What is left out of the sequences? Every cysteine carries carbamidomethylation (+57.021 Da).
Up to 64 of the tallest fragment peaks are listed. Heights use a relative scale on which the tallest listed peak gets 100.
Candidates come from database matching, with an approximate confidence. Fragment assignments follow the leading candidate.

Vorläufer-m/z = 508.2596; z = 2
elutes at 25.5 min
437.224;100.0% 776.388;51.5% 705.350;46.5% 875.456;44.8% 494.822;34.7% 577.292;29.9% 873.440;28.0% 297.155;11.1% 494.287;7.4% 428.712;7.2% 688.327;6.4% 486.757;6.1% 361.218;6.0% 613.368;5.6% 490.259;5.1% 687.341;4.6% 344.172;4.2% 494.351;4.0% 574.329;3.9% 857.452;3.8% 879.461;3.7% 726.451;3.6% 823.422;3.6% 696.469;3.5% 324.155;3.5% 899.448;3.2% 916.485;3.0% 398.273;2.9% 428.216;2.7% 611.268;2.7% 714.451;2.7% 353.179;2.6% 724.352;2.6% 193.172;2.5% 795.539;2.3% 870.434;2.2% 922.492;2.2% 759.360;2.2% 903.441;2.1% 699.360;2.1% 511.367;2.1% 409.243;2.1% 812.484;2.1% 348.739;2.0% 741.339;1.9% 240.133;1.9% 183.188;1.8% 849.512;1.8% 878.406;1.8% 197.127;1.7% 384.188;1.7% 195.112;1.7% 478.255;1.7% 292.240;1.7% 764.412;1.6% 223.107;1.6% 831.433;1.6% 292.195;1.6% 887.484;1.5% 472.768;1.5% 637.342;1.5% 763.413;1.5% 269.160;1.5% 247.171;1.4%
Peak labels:
| m/z | ion |
|---|---|
| 361.218 | y3+ |
| 490.259 | y4+ |
| 577.292 | y5+ |
| 705.350 | y6+ |
| 353.179 | y6++ |
| 776.388 | y7+ |
| 873.440 | y8+ |
| 437.224 | y8++ |
| 240.133 | b2+ |
| 687.341 | y6-H2O+ |
| 688.327 | y6-NH3+ |
| 344.172 | y6-H2O++ |
| 759.360 | y7-NH3+ |
| 428.216 | y8-H2O++ |
| 428.712 | y8-NH3++ |
| 297.155 | internal PAQ |
| 384.188 | internal PAQS |
Likeliest peptide: (carb)-VPAQSESVR
Probability: 99%
Modified residues: carbamylation on the N-terminus
Molecular formula: C41H70N14O16
Intensity explained: 61%
Taxon: Homo sapiens
Measured neutral mass: 1014.505 Da
Order not shown by the fragments: S7-R9

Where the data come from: The sample under study is from Homo sapiens. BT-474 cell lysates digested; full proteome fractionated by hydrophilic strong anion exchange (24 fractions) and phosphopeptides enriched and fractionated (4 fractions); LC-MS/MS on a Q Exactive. Experimental condition: strain: BT-474; material: cultured breast cancer cells; extract: full proteome, hydrophilic strong anion exchange fractionation; fraction: 4. Digestion of the proteins employed trypsin. The fragments were produced by HCD.